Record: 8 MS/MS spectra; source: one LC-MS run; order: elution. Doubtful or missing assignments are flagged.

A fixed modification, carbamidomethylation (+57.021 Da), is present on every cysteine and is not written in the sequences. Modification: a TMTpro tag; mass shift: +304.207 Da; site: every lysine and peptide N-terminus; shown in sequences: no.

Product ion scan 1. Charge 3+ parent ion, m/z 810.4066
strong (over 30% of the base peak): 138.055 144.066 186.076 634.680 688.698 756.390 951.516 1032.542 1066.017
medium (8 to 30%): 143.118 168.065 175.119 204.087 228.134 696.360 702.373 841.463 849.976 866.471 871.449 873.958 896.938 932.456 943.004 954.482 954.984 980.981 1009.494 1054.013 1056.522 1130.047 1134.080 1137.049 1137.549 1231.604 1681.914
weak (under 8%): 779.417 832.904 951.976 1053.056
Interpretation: none found
Precursor neutral mass: 2428.198 Da

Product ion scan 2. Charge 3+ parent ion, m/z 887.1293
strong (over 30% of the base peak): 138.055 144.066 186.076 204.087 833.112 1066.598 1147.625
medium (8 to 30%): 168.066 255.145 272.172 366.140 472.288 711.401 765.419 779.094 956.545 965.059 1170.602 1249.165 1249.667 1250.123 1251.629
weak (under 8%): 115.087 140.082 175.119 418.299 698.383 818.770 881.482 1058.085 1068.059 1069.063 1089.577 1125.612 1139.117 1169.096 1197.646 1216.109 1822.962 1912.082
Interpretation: NFCLGTKEVPR with an N-glycan of about 730 Da, composition not settled, probable
Precursor neutral mass: 2658.366 Da
Identified fragments: 138.055 = ox HexNAc fragment | 144.066 = ox HexNAc fragment | 168.066 = ox HexNAc-2H2O | 175.119 = y1 | 186.076 = ox HexNAc-H2O | 204.087 = ox HexNAc | 255.145 = y2-NH3 | 272.172 = y2 | 366.140 = ox HexHexNAc | 711.401 = Y1^3 | 779.094 = Y2^3 | 833.112 = Y3^3 | 965.059 = Y0^2 | 1066.598 = Y1^2 | 1249.165 = Y3^2 | 1249.667 = Y3^2 isotope

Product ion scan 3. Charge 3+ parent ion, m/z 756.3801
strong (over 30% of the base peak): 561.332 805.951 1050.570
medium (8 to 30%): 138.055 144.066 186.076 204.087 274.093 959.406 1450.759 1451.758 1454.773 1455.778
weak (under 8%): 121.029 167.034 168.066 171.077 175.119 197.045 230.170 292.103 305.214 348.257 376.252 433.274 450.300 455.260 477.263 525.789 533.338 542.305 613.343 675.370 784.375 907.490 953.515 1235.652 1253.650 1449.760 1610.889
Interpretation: AGQPPT[Glycan:O-HexNAc1Hex1NeuAc1]AAAAAQPR, probable
Monoisotopic mass: 2266.1137 Da; Precursor mass error: +2.1 ppm; Precursor neutral mass: 2266.118 Da
Identified fragments: 138.055 = ox HexNAc fragment | 144.066 = ox HexNAc fragment | 168.066 = ox HexNAc-2H2O | 175.119 = y1 | 186.076 = ox HexNAc-H2O | 204.087 = ox HexNAc | 274.093 = ox NeuAc-H2O | 292.103 = ox NeuAc | 305.214 = cleaved tag | 348.257 = a1 | 376.252 = b1 | 433.274 = b2 | 477.263 = y10^2 | 525.789 = y11^2 | 533.338 = a3 | 542.305 = y5 | 561.332 = b3 | 613.343 = y6 | 805.951 = Y0^2 | 907.490 = Y1^2 | 953.515 = y10 | 1050.570 = y11 | 1235.652 = y13 | 1610.889 = Y0

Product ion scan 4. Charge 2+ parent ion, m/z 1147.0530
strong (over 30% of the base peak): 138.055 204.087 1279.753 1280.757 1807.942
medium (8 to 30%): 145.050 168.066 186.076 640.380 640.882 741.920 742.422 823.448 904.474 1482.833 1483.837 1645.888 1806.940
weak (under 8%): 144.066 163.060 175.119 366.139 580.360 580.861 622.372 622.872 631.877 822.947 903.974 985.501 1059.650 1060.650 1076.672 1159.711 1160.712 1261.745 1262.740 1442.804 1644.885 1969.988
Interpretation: none found
Precursor neutral mass: 2292.091 Da

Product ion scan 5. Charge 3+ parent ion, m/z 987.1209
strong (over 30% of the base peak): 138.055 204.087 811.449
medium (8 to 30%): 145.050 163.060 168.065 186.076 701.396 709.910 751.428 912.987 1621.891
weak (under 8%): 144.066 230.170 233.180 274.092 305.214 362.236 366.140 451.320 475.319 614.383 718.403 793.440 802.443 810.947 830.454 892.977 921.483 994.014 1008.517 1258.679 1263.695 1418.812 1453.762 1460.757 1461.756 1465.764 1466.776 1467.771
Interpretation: GIN[Glycan:HexNAc2Hex7]ESYK, probable
Monoisotopic mass: 2958.3347 Da; Precursor mass error: +2.1 ppm; Precursor neutral mass: 2958.341 Da
Identified fragments: 138.055 = ox HexNAc fragment | 144.066 = ox HexNAc fragment | 168.065 = ox HexNAc-2H2O | 186.076 = ox HexNAc-H2O | 204.087 = ox HexNAc | 305.214 = cleaved tag | 362.236 = b1 | 366.140 = ox HexHexNAc | 451.320 = y1 | 475.319 = b2 | 614.383 = y2 | 709.910 = Y0^2 | 718.403 = b4 | 811.449 = Y1^2 | 830.454 = y4 | 912.987 = Y2^2 | 994.014 = Y3^2 | 1418.812 = Y0 | 1621.891 = Y1

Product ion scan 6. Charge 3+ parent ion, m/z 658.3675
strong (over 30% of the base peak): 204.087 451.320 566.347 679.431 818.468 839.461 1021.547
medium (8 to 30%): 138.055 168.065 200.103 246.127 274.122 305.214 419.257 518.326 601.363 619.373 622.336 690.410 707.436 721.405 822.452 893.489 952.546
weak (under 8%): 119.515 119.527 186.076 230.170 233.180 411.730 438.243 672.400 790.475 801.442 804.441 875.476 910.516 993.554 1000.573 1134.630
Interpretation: not identified
Precursor neutral mass: 1972.081 Da

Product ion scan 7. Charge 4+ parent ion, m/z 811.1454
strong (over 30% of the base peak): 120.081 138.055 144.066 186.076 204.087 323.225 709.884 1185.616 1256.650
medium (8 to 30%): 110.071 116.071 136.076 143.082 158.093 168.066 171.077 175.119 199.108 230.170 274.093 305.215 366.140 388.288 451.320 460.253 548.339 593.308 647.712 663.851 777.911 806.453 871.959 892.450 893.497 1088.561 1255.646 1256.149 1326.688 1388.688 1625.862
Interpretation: no reliable match
Precursor neutral mass: 3240.552 Da

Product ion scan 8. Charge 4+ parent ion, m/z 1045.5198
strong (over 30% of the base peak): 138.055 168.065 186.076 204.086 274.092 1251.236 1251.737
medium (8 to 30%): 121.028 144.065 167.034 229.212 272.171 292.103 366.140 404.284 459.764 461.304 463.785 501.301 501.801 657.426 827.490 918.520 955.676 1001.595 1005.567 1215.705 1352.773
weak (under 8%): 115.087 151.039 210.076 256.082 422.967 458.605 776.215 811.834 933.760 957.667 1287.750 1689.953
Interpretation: unassigned
Precursor neutral mass: 4178.050 Da

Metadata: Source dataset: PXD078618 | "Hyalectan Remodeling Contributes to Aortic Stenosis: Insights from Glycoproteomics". The sample under study is from Homo sapiens. Glycoproteomic profiling of human aortic valve leaflets to study extracellular matrix and proteoglycan (hyalectan) remodeling in calcific aortic valve disease. Control valves from transplant donors were compared with noncalcified and calcified regions of diseased valves, multiplexed by TMTpro labelling with a pooled reference channel. Sample details: material: aortic valve leaflet; extract: guanidine HCl extract, glycopeptide enriched (HILIC-Z); multiplexed groups: control valve, noncalcified and calcified regions of diseased valve, pooled reference. The digest was prepared with trypsin. The peptide ions were fragmented by HCD; the mass spectrometer was Orbitrap Ascend.